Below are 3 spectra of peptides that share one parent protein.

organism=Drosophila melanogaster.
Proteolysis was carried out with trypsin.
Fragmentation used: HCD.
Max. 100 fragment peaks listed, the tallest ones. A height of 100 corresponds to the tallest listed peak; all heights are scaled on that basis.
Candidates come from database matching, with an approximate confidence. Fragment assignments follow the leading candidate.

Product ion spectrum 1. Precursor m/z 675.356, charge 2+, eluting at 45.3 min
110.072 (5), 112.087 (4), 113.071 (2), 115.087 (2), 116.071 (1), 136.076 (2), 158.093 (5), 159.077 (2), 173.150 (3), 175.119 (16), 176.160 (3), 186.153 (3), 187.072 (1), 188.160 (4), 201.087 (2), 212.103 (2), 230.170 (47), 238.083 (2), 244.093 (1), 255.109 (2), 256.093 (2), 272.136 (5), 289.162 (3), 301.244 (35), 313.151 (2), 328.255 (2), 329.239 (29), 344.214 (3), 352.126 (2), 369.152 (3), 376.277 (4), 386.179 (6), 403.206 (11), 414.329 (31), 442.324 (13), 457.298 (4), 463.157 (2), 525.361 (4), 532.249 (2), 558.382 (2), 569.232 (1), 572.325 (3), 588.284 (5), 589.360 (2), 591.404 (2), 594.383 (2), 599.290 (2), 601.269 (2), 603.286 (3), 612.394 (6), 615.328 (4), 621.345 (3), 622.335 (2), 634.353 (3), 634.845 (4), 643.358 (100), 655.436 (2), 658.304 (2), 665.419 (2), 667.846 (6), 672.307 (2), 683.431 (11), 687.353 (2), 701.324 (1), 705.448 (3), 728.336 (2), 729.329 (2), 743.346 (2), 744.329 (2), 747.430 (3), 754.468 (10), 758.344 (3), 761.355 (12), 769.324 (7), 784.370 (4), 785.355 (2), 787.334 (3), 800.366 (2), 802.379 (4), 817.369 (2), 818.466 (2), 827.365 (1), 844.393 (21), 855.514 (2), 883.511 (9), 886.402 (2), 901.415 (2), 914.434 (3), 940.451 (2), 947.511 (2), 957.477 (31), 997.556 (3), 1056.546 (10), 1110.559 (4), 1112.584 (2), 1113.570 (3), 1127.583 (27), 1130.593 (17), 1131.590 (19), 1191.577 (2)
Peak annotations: 175.119 [y1 +R]; 289.162 [y2 +N]; 403.206 [y3 +N]; 532.249 [y4 +E]; 603.286 [y5 +A]; 761.355 [y7 +SA]; 329.239 [b1 +(tmt)-V]; 442.324 [b2 +I]; 589.360 [b3 +M(ox)]; 747.430 [b5 +SA]; 818.466 [b6 +A]; 947.511 [b7 +E]; 158.093 [y1-NH3]; 272.136 [y2-NH3]; 386.179 [y3-NH3]; 743.346 [y7-H2O]; 744.329 [y7-NH3]; 844.393 [y8-CH4SO]; 957.477 [y9-CH4SO]; 525.361 [b3-CH4SO]; 612.394 [b4-CH4SO]; 683.431 [b5-CH4SO]; 754.468 [b6-CH4SO]; 883.511 [b7-CH4SO]; 997.556 [b8-CH4SO]; 301.244 [a1]; 414.329 [a2]; 643.358 [p-CH4SO++]; 112.087 [R-NH3 immonium]; 230.170 [whole tag]
Proposed peptide: (tmt)-VIM(ox)SAAENNR
Est. probability: 99%

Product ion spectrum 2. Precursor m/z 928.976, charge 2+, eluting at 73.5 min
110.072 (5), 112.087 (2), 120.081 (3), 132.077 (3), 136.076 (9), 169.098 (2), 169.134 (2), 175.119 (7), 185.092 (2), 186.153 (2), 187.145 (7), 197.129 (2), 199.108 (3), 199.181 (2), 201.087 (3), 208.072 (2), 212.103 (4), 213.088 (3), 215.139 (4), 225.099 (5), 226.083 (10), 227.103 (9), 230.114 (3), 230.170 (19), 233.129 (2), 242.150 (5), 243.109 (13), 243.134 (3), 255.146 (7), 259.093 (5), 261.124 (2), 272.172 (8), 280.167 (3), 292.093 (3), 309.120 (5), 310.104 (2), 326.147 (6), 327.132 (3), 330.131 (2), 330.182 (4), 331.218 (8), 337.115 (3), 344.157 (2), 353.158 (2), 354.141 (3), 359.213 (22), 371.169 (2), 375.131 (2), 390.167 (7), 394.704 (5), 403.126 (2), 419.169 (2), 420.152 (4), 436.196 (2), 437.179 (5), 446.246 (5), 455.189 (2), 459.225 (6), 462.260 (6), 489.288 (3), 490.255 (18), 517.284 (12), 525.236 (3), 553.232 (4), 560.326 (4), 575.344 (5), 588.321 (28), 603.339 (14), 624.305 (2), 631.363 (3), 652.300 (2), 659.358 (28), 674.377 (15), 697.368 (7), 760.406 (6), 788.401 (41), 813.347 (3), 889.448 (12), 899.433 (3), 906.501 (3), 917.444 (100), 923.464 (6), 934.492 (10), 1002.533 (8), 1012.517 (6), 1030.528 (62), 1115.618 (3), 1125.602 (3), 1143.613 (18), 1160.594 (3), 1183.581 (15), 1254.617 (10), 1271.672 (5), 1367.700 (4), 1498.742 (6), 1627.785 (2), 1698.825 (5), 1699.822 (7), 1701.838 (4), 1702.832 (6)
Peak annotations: 175.119 [y1 +R]; 272.172 [y2 +P]; 697.368 [y5 +YYV]; 923.464 [y7 +PE]; 1183.581 [y9 +PY]; 1254.617 [y10 +A]; 1367.700 [y11 +I]; 1498.742 [y12 +M]; 359.213 [b1 +(tmt)-E]; 490.255 [b2 +M]; 603.339 [b3 +I]; 674.377 [b4 +A]; 934.492 [b6 +PY]; 1160.594 [b8 +PE]; 255.146 [y2-NH3]; 331.218 [a1]; 462.260 [a2]; 575.344 [a3]; 906.501 [a6]; 390.167 [internal YPE]; 553.232 [internal YPEY]; 652.300 [internal PEYYV]; 813.347 [internal PYPEYY]; 112.087 [R-NH3 immonium]; 136.076 [Y immonium]; 230.170 [whole tag]
Proposed peptide: (tmt)-EMIAPYPEYYVPR
Est. probability: 99%

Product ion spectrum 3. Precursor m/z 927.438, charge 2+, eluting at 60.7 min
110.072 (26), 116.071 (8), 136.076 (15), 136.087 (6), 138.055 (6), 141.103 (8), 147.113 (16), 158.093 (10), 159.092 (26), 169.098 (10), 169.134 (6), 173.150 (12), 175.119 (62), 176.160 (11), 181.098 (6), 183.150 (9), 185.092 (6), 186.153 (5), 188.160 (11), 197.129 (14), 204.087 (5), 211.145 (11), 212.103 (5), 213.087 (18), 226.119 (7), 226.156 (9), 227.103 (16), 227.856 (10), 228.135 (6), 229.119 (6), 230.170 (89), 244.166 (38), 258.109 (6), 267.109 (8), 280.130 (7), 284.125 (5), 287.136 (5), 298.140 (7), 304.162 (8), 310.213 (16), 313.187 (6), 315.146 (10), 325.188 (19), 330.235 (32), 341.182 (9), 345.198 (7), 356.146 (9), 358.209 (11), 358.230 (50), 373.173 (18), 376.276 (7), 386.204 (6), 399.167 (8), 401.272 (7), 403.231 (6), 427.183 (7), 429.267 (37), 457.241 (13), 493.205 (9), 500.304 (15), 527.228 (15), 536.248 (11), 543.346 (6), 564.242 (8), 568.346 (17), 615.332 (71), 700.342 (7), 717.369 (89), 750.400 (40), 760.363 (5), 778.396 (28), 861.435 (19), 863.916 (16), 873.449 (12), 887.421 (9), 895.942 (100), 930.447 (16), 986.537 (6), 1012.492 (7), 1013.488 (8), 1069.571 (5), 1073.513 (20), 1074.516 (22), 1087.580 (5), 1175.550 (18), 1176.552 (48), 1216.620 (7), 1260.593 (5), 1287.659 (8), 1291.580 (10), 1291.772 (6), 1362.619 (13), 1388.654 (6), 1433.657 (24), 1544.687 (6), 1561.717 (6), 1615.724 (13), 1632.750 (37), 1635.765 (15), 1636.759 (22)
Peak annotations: 175.119 [y1 +R]; 304.162 [y2 +E]; 403.231 [y3 +V]; 717.369 [y5 +WQ]; 358.230 [b1 +(tmt)-Q]; 429.267 [b2 +A]; 500.304 [b3 +A]; 615.332 [b4 +D]; 778.396 [b5 +Y]; 158.093 [y1-NH3]; 287.136 [y2-NH3]; 386.204 [y3-NH3]; 700.342 [y5-NH3]; 1012.492 [y8-CH4SO]; 1175.550 [y9-CH4SO]; 861.435 [b6-CH4SO]; 1073.513 [b8-CH4SO]; 330.235 [a1]; 401.272 [a2]; 750.400 [a5]; 258.109 [internal AAD]; 399.167 [internal PDW]; 527.228 [internal PDWQ]; 136.076 [Y immonium]; 159.092 [W immonium]; 230.170 [whole tag]; 1013.488 [y8-CH4SO isotope]; 1074.516 [b8-CH4SO isotope]
Proposed peptide: (tmt)-QAADYM(ox)PDWQVER
Est. probability: 99%

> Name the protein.
Coenzyme Q8 (Coq8, Q9VYI6).

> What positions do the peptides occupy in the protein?
QAADYMPDWQVER (320-332), EMIAPYPEYYVPR (438-450), VIMSAAENNR (543-552).

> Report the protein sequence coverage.
36 out of 661 residues (5%).